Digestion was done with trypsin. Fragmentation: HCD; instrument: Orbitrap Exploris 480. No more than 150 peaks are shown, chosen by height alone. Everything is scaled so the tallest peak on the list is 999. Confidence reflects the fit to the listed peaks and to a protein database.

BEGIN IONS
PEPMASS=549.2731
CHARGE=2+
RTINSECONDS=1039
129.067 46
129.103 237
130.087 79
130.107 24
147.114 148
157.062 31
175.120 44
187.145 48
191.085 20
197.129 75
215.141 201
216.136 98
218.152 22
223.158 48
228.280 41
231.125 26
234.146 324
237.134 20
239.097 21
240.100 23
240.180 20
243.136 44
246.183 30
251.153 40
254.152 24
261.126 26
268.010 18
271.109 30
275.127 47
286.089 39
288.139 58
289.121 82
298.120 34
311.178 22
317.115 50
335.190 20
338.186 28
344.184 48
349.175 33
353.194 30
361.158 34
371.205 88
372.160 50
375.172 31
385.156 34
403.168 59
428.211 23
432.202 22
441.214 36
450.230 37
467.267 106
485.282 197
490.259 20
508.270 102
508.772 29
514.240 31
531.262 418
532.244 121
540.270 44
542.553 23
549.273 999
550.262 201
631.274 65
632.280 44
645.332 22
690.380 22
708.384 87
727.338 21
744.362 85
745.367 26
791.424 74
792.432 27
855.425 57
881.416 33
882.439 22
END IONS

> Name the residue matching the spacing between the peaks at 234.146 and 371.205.
With a residue mass of 137.059, histidine (H) matches the gap of 137.059.

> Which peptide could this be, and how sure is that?
EIM[Oxidation]SLHHSK [90%]

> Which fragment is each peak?
147.114 -> y1, 234.146 -> y2, 371.205 -> y3, 508.270 -> y4, 311.178 -> y5²⁺, 708.384 -> y6, 855.425 -> y7, 428.211 -> y7²⁺, 243.136 -> b2, 727.338 -> b6, 129.103 -> y1-H2O, 130.087 -> y1-NH3, 216.136 -> y2-H2O, 353.194 -> y3-H2O, 490.259 -> y4-H2O, 690.380 -> y6-H2O, 791.424 -> y7-CH4SO, 372.160 -> b3-H2O, 215.141 -> a2, 540.270 -> precursor-H2O²⁺, 338.186 -> internal SLH, 130.107 -> y1-H2O isotope, 792.432 -> y7-CH4SO isotope

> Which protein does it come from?
Superoxide dismutase (692736, A0A8R2M4M5), residues 40 to 48 (other genes whose proteins hold it: 1).